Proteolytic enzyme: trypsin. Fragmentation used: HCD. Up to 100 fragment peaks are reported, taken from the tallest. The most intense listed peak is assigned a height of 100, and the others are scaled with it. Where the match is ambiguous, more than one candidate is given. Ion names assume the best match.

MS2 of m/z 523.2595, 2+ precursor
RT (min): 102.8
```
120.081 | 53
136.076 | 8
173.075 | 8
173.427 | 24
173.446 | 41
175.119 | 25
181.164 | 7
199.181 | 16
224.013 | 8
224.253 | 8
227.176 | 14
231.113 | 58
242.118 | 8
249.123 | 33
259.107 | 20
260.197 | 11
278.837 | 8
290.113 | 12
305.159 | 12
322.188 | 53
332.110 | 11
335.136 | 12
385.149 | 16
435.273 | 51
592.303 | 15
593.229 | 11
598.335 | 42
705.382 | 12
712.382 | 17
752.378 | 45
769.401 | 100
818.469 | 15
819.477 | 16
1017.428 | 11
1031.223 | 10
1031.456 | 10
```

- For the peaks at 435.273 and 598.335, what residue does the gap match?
  Gap of 163.062 observed, consistent with residue mass 163.063 for tyrosine (Y).

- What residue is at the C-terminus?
  It is arginine (R).

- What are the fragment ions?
  769.401 -> y6, 322.188 -> y2, 120.081 -> immonium F, 435.273 -> y3, 752.378 -> y6-NH3, 598.335 -> y4, 249.123 -> a2, 175.119 -> y1, 259.107 -> b2-H2O, 712.382 -> y5, 335.136 -> internal-GNY, 305.159 -> y2-NH3, 593.229 -> b5-H2O, 136.076 -> immonium Y

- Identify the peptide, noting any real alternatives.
  EFGNYLFR
Estimated probability: 0.99

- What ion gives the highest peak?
  m/z 769.401, ion y6, the last 6 residues (GNYLFR), charge 1+.

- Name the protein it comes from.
  Inactive peptidyl-prolyl cis-trans isomerase FKBP6 (Fkbp6, Q91XW8), residues 176 to 183.

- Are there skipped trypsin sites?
  Zero.

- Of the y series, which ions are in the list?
  y1, y2, y3, y4, y5 and y6.